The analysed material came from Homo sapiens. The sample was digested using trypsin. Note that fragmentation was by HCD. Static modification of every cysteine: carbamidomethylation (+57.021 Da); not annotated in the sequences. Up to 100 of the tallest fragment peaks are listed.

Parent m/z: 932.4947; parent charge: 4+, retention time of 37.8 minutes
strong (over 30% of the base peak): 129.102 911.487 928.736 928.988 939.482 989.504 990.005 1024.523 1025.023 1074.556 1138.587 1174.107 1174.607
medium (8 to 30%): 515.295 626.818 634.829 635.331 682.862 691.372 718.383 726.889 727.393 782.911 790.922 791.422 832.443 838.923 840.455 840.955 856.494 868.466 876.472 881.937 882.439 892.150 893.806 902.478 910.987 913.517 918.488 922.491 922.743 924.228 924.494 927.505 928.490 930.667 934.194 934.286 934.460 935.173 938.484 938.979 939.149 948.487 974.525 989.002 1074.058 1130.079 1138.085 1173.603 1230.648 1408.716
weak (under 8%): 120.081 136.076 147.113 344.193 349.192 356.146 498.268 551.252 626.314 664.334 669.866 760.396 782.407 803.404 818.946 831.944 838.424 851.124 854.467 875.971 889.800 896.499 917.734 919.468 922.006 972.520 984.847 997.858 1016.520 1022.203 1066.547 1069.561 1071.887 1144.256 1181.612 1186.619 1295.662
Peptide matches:
1. [+43.0058]-KQSKPVTTPEEIAQVATISANGDKEIGNIISDAMK (prob. 0.90)
Molecular formula: C158H268N44O57S
Precursor error: +9.4 ppm
From protein: 60 kDa heat shock protein, mitochondrial (HSPD1, P10809)
Residues: 157-191
Organism: Homo sapiens
Residues the ladder does not order: K1-K4, P5-T8, P9-E11, A20-I26, G27-I29, S31-D32, A33-M34
Assigned peaks: y1 = 147.11, y3 = 349.19, y5 = 551.25, y6 = 664.33, y9 = 948.49, y16²⁺ = 838.42, y17²⁺ = 881.94, y18²⁺ = 938.48, y19²⁺ = 989.00, y20²⁺ = 1024.52, y21²⁺ = 1074.06, y22²⁺ = 1138.09, y23²⁺ = 1173.60, b4 = 515.30, b8 = 913.52, b11²⁺ = 634.83, b12²⁺ = 691.37, b13²⁺ = 726.89, b14²⁺ = 790.92, b15²⁺ = 840.46, b16²⁺ = 875.97, y1-H2O = 129.10, y7-NH3 = 760.40, b4-NH3 = 498.27, b11-NH3²⁺ = 626.31, b12-NH3²⁺ = 682.86, b13-NH3²⁺ = 718.38, b14-NH3²⁺ = 782.41, b15-NH3²⁺ = 831.94, b18-NH3²⁺ = 974.53, b22-H2O²⁺ = 1138.59, QSK internal = 344.19, PEE internal = 356.15, b11²⁺ M+1 = 635.33, b13²⁺ M+1 = 727.39, b14-NH3²⁺ M+1 = 782.91, b14²⁺ M+1 = 791.42, b15-NH3²⁺ M+1 = 832.44, y16²⁺ M+1 = 838.92, b15²⁺ M+1 = 840.96, b16²⁺ M+1 = 876.47, y17²⁺ M+1 = 882.44, y18²⁺ M+1 = 938.98, y19²⁺ M+1 = 989.50, y19²⁺ M+2 = 990.01, y20²⁺ M+1 = 1025.02, y23²⁺ M+1 = 1174.11, y23²⁺ M+2 = 1174.61